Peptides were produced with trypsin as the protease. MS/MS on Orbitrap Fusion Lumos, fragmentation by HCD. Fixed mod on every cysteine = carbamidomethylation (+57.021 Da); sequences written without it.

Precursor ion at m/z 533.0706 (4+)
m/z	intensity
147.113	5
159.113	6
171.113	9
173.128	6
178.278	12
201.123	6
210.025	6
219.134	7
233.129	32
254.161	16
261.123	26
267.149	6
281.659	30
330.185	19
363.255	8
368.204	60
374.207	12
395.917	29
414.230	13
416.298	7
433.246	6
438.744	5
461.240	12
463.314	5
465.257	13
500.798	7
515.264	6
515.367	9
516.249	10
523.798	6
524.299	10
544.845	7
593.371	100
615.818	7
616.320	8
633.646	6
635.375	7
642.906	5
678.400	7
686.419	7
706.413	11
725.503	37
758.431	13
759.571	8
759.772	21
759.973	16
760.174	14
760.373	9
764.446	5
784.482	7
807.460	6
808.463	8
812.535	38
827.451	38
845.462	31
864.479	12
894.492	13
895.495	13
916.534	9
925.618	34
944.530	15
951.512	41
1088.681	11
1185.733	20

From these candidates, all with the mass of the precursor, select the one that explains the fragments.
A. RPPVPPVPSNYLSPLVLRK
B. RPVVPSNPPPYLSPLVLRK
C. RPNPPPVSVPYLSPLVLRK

Option C. Counting the matched b and y ions gives 11 for A, 15 for B and 25 for C.

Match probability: 0.99
Matched peaks:
y10^2	593.37
b3	368.20
y7	812.54
b8-H2O	827.45
y6	725.50
y8	925.62
b4^2	233.13
b8	845.46
b5^2	281.66
y10^3	395.92
int(PY)	261.12
y10	1185.73
b6^2	330.19
b2	254.16
b9	944.53
b7	758.43
b8-H2O^2	414.23
b4	465.26
int(PYL)	374.21
int(PYLS)	461.24
y9	1088.68
a9	916.53
y4	515.37
y6^2	363.26
y12^2	686.42
y3	416.30
y9^2	544.85
y14^2	784.48
int(LS-CO)	173.13
int(LS)	201.12
y8^2	463.31
y11^2	642.91
y1	147.11